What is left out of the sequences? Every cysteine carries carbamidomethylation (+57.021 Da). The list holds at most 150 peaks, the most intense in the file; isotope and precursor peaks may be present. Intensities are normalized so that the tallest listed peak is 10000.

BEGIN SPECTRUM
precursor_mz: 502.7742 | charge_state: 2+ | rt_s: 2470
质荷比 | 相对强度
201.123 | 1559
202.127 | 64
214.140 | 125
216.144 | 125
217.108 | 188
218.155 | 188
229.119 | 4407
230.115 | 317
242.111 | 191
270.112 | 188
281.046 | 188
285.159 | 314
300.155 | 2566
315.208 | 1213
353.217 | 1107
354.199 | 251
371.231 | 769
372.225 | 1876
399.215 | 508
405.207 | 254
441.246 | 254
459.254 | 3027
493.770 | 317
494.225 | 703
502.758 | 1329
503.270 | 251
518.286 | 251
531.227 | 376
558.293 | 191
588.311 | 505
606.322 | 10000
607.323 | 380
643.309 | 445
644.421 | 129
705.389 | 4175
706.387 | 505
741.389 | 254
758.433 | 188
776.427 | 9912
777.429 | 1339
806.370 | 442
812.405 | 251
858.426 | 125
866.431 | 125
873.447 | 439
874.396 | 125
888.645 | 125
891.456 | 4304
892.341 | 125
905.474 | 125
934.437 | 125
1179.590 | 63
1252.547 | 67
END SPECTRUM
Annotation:
mz,ion
201.123,a2
202.127,a2 isotope
229.119,b2
242.111,int. SGP
300.155,b3
372.225,y4
441.246,y5-H2O
459.254,y5
493.770,prec-H2O++
588.311,y6-H2O
606.322,y6
607.323,y6 isotope
705.389,y7
706.387,y7 isotope
776.427,y8
777.429,y8 isotope
858.426,b9
873.447,y9-H2O
891.456,y9
Top candidate: LDAVFSGPAK (99%)
Modified residues: none; Molecular formula: C46H73N11O14; Calculated monoisotopic mass: 1003.5338 Da; Precursor error: +0.0 ppm; Intensity explained: 80%; Bonds covered: 7 of 9; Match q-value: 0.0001; Measured neutral mass: 1003.534 Da; Residues whose order the peaks leave open: G7-A9

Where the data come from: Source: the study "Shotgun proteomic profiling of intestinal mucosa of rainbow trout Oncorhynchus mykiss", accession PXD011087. The sample comes from Oncorhynchus mykiss. Sample conditions: material: posterior intestinal mucosa; treatment: Yersinia ruckeri biotype 1 (CSF007-82) bath exposure; time: 3 days post exposure; extract: FASP tryptic digest. The proteins underwent trypsin digestion. Mass spectrometer used: TripleTOF 5600.